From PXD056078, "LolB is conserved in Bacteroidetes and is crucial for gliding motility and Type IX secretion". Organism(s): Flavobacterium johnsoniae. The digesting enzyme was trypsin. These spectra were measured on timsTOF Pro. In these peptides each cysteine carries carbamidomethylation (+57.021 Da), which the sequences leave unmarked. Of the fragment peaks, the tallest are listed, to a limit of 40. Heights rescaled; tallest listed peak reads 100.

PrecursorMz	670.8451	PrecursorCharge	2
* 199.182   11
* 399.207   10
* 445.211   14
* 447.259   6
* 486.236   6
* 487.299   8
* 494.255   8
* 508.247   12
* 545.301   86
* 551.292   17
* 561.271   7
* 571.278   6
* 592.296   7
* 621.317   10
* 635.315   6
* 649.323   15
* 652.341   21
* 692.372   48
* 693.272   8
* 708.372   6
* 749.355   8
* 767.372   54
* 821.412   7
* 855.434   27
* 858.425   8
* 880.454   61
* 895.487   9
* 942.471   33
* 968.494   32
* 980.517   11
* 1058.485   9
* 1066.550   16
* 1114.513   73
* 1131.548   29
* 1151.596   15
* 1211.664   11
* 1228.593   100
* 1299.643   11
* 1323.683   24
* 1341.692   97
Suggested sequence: LLGDSYFPATTR - fairly confident
PTMs: none
Calculated monoisotopic mass: 1339.6772 Da
Precursor error: -1.2 ppm
Matched intensity: 31%
Fragment matches:
* 199.182   11 a_2
* 399.207   10 ?
* 445.211   14 ?
* 447.259   6 ?
* 486.236   6 ?
* 487.299   8 ?
* 494.255   8 ?
* 508.247   12 ?
* 545.301   86 y_5
* 551.292   17 ?
* 561.271   7 ?
* 571.278   6 ?
* 592.296   7 ?
* 621.317   10 ?
* 635.315   6 ?
* 649.323   15 b_6
* 652.341   21 ?
* 692.372   48 y_6
* 693.272   8 ?
* 708.372   6 ?
* 749.355   8 ?
* 767.372   54 ?
* 821.412   7 ?
* 855.434   27 y_7
* 858.425   8 ?
* 880.454   61 ?
* 895.487   9 ?
* 942.471   33 y_8
* 968.494   32 ?
* 980.517   11 ?
* 1058.485   9 ?
* 1066.550   16 ?
* 1114.513   73 y_10
* 1131.548   29 ?
* 1151.596   15 ?
* 1211.664   11 ?
* 1228.593   100 ?
* 1299.643   11 ?
* 1323.683   24 ?
* 1341.692   97 ?
Likely interfering peptide: EFSVIDTGGYVR (2+, m/z 671.84): 551.292 [y_5], 652.341 [y_6], 767.372 [y_7], 880.454 [y_8], 1066.550 [y_10]